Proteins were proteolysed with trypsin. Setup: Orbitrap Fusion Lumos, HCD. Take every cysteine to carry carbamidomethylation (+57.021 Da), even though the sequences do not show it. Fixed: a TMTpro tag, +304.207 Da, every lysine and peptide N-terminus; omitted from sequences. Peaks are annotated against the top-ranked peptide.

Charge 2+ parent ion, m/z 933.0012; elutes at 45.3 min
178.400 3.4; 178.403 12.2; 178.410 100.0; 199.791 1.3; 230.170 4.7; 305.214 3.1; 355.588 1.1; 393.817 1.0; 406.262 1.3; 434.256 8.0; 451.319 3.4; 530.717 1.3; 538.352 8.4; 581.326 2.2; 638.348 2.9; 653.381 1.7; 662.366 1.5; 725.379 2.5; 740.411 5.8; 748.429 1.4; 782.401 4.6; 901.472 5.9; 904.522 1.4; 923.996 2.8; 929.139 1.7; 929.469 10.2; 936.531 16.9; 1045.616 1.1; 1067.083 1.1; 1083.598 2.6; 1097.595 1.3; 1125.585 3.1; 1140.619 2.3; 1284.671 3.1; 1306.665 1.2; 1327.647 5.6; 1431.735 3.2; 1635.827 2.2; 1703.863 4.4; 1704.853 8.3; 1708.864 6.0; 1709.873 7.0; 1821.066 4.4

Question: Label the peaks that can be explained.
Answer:
- y1+ +K, 451.319
- y2+ +S, 538.352
- y3+ +D, 653.381
- y4+ +S, 740.411
- y6+ +PV, 936.531
- y7+ +F, 1083.598
- y8+ +G, 1140.619
- y10+ +GS, 1284.671
- y11+ +F, 1431.735
- b1+ +E, 434.256
- b2+ +F, 581.326
- b3+ +G, 638.348
- b4+ +S, 725.379
- b5+ +G, 782.401
- b6+ +F, 929.469
- b8+ +PV, 1125.585
- b10+ +SD, 1327.647
- a1+, 406.262
- a6+, 901.472
- a8+, 1097.595
- precursor-H2O++, 923.996
- cleaved tag, 305.214

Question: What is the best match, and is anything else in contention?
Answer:
* EFGSGFPVSDSK: confident

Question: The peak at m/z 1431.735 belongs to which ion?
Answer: m/z 1431.735 is due to y11+, that is, the last 11 residues (FGSGFPVSDSK), charge 1+.

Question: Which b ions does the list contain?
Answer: b1, b2, b3, b4, b5, b6, b8 and b10.

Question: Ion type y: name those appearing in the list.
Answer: y1, y2, y3, y4, y6, y7, y8, y10 and y11.